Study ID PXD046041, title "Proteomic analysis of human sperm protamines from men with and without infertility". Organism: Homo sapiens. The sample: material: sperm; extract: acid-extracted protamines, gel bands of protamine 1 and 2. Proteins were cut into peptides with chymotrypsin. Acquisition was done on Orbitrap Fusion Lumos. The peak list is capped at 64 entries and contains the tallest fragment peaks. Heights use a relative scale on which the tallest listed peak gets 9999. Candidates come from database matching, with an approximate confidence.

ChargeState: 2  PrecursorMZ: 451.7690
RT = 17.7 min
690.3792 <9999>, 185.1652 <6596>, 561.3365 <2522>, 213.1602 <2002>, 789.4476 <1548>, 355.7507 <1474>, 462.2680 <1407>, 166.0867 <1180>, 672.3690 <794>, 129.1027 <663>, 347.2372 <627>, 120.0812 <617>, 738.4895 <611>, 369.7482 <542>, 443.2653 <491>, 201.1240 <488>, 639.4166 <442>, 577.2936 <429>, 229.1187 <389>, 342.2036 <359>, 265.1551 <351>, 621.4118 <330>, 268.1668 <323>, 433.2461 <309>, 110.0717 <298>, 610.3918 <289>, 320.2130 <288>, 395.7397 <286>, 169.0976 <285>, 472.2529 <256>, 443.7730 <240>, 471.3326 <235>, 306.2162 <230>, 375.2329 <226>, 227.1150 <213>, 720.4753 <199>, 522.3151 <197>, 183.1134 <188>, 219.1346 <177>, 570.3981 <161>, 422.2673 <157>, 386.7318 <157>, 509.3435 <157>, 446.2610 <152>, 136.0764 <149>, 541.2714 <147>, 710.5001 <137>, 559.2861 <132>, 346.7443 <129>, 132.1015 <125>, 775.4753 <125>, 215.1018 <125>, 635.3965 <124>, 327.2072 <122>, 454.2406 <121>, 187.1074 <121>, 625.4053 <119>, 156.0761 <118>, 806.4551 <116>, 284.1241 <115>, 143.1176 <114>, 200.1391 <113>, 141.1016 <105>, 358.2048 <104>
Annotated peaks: [(132.10, "y1"), (219.13, "y2"), (375.23, "y3"), (462.27, "y4"), (561.34, "y5"), (690.38, "y6"), (789.45, "y7"), (213.16, "b2"), (342.20, "b3"), (201.12, "y2-H2O"), (358.20, "y3-NH3"), (672.37, "y6-H2O"), (185.17, "a2"), (169.10, "internal VS-H2O"), (187.11, "internal VS"), (229.12, "internal VE"), (472.25, "internal EVSR")]
Leading candidate: LVEVSRSL
Est. probability: 99%
Elemental formula: C39H71N11O13 | Theoretical neutral mass: 901.5233 Da | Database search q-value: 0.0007 | Precursor neutral mass: 901.523 Da | Cleavage: one end was not made by the enzyme